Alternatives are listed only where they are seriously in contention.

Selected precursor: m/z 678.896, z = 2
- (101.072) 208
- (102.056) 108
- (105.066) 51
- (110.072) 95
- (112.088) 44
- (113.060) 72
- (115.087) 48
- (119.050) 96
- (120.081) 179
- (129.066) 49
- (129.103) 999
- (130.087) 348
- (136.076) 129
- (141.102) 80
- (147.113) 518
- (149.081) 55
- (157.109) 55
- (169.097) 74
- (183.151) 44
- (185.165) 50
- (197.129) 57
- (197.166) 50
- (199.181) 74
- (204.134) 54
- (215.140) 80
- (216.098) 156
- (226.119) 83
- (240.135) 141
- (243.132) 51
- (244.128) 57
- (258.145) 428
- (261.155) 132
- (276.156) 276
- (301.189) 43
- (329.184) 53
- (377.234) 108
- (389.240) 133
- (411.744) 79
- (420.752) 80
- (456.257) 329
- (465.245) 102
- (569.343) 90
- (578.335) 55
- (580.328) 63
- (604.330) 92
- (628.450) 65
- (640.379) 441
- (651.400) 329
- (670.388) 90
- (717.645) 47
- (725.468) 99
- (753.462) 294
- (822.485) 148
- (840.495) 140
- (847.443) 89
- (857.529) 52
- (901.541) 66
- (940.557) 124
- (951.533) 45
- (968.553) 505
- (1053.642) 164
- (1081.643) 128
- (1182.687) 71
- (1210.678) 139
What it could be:
1. RALDLALSQIEK (99%)
Monoisotopic mass: 1355.7773 Da
Cleavages seen: 8 of 11
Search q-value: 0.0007
Protein: Protein RecA (recA, A0A0K2GE94)
Position in protein: 9-20
Precursor neutral mass: 1355.777 Da
Order not shown by the fragments: R1-D4
Interpreted peaks:
| m/z | ion |
|---|---|
| 101.072 | Q immonium |
| 102.056 | E immonium |
| 112.088 | R-NH3 immonium |
| 129.103 | y_1-H2O |
| 130.087 | y_1-NH3 |
| 147.113 | y_1 |
| 215.140 | internal-IE-CO |
| 216.098 | internal-SQ |
| 243.132 | internal-IE |
| 258.145 | y_2-H2O |
| 276.156 | y_2 |
| 329.184 | internal-LSQ |
| 377.234 | b_7++ |
| 389.240 | y_3 |
| 411.744 | b_8-H2O++ |
| 420.752 | b_8++ |
| 456.257 | b_4 |
| 569.343 | b_5 |
| 604.330 | y_5 |
| 640.379 | b_6 |
| 670.388 | precursor-NH3++ |
| 725.468 | a_7 |
| 753.462 | b_7 |
| 822.485 | b_8-H2O |
| 840.495 | b_8 |
| 901.541 | y_8 |
| 940.557 | a_9 |
| 951.533 | b_9-NH3 |
| 968.553 | b_9 |
| 1053.642 | a_10 |
| 1081.643 | b_10 |
| 1182.687 | a_11 |
| 1210.678 | b_11 |

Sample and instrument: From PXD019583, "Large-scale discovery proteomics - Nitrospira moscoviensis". Organism(s): Nitrospira moscoviensis. Recorded for this sample: strain: M-1; genome: NZ_CP011801.1; material: cells; medium: NOB mineral salts medium with nitrite; setting: membrane bioreactor, steady state; extract: membrane protein fraction (DDM solubilised). The protease here was trypsin. The instrument in this experiment was Q Exactive.